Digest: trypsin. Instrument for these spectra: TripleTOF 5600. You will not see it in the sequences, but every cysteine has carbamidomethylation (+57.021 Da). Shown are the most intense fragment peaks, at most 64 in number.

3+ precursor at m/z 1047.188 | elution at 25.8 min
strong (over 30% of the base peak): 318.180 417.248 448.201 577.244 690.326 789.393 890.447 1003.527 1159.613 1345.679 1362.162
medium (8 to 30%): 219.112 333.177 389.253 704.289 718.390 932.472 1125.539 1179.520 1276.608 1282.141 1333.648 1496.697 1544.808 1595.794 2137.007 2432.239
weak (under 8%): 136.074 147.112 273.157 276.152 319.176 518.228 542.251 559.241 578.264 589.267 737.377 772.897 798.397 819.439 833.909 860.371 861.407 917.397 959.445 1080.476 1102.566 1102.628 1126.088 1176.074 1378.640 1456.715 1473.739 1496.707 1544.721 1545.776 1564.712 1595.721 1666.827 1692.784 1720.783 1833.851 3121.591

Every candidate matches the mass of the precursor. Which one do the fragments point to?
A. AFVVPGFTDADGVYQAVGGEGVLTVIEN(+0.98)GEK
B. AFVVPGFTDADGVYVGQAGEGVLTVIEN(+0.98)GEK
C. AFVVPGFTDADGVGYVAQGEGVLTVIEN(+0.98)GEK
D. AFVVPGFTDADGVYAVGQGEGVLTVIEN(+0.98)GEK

It's C: AFVVPGFTDADGVGYVAQGEGVLTVIEN(+0.98)GEK. b and y ions matched to peaks: 20 for A, 23 for B, 28 for C and 23 for D.

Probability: 99%
Matched peaks: 147.11 -> y1, 276.15 -> y2, 333.18 -> y3, 448.20 -> y4, 577.24 -> y5, 690.33 -> y6, 789.39 -> y7, 890.45 -> y8, 1003.53 -> y9, 1159.61 -> y11, 1345.68 -> y13, 1473.74 -> y14, 737.38 -> y14++, 1544.81 -> y15, 772.90 -> y15++, 932.47 -> y18++, 1362.16 -> y27++, 219.11 -> b2, 318.18 -> b3, 417.25 -> b4, 718.39 -> b7, 819.44 -> b8, 1276.61 -> b13, 1333.65 -> b14, 1496.71 -> b15, 1595.79 -> b16, 1666.83 -> b17, 2137.01 -> b22, 559.24 -> y5-H2O, 1456.72 -> y14-NH3, 1833.85 -> b19-H2O, 2432.24 -> b25-H2O, 389.25 -> a4, 136.07 -> Y immonium